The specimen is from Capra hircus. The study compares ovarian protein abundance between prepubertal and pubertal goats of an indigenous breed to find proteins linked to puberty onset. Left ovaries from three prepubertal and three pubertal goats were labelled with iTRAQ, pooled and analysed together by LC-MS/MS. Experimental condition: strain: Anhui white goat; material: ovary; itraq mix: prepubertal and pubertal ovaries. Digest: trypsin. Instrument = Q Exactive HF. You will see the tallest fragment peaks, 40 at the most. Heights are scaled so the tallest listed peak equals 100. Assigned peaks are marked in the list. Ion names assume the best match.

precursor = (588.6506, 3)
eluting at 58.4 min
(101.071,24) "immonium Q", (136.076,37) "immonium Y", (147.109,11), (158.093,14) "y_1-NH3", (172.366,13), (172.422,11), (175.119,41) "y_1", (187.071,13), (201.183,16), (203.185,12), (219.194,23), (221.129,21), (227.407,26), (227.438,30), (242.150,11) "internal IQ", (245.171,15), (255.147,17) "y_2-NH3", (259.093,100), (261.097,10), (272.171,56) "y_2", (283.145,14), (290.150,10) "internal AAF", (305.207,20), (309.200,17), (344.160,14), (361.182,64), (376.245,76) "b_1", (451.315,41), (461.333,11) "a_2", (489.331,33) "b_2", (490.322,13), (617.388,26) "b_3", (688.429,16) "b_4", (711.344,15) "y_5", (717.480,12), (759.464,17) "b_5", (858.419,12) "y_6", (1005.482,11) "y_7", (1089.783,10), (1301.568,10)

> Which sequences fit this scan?
  [+304.2054]-AIQAAFFYFEPR - 0.99